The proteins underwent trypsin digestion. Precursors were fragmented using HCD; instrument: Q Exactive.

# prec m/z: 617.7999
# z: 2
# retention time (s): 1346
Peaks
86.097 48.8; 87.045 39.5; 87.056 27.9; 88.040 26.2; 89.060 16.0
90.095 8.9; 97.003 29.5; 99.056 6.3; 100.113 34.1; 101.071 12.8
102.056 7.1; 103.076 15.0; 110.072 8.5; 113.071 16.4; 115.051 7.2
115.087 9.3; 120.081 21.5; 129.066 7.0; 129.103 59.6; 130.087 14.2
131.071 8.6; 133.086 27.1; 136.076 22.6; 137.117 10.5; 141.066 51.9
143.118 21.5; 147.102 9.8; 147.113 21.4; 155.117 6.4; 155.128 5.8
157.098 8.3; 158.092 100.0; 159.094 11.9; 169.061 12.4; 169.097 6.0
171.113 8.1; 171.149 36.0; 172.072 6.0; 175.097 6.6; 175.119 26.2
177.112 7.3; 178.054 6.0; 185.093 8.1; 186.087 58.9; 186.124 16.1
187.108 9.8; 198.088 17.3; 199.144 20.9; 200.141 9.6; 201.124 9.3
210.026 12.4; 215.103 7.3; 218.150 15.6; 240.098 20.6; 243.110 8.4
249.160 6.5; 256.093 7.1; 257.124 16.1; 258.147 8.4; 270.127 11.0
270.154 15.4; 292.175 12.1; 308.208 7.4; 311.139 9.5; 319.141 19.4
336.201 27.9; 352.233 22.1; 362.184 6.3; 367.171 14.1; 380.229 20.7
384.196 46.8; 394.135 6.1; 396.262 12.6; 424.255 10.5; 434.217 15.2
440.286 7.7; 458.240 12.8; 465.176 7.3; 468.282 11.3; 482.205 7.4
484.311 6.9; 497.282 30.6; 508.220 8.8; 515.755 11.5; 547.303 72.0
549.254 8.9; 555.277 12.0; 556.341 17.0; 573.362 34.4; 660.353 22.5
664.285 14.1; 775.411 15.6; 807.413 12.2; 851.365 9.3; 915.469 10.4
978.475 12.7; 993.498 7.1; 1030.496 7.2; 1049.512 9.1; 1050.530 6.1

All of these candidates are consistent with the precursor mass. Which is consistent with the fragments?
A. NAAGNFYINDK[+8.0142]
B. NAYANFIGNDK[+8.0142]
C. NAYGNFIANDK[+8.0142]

A, namely NAAGNFYINDK[+8.0142].

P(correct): 99%
Labelled peaks:
86.097 → imm(L/I)
87.056 → a1
88.040 → imm(D)
120.081 → imm(F)
136.076 → imm(Y)
137.117 → y1-18
155.128 → y1
158.092 → a2
159.094 → a2 13C
169.061 → b2-17
186.087 → b2
240.098 → b3-17
243.110 → internal AGN
257.124 → b3
270.154 → y2
319.141 → internal GNF
367.171 → y3-17
384.196 → y3
482.205 → internal GNFY
497.282 → y4
660.353 → y5
807.413 → y6
978.475 → y8
1049.512 → y9